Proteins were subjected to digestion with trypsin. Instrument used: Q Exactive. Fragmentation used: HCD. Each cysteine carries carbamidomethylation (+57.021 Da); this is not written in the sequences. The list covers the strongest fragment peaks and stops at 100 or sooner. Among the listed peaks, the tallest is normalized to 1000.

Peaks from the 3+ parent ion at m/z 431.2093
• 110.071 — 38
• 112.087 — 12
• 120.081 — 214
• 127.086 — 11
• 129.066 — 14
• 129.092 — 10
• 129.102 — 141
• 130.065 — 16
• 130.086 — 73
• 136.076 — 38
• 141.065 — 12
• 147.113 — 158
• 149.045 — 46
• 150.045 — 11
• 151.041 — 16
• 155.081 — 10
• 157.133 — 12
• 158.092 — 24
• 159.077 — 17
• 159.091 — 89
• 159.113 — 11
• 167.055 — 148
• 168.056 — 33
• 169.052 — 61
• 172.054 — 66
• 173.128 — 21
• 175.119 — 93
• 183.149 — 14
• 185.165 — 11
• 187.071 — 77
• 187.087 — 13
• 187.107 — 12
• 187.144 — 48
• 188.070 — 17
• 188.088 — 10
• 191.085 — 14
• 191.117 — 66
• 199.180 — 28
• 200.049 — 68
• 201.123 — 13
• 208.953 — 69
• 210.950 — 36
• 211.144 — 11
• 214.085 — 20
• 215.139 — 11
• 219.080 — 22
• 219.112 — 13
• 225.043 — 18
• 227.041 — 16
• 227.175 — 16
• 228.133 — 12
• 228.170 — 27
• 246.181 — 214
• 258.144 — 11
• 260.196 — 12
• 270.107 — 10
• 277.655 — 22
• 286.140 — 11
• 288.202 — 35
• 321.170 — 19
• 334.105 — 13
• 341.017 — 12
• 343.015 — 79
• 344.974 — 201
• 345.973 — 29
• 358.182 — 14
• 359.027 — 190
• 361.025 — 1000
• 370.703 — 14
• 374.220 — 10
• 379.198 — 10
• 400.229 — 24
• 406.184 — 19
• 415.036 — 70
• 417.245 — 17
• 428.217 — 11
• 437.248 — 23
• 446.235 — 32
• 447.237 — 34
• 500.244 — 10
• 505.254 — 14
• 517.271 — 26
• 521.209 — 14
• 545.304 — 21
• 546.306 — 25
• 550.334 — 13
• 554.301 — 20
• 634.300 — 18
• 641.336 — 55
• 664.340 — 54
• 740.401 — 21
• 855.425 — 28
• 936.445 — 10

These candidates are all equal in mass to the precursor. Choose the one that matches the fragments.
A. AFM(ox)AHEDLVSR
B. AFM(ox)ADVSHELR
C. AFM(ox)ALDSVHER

The peptide is AFM(ox)ADVSHELR (B).

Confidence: near certain
Assignments:
175.119,y1
288.202,y2
417.245,y3
554.301,y4
277.655,y4^2+
641.336,y5
321.170,y5^2+
740.401,y6
370.703,y6^2+
855.425,y7
428.217,y7^2+
219.112,b2
158.092,y1-NH3
191.117,a2
110.071,imm. H
112.087,imm. R-NH3
120.081,imm. F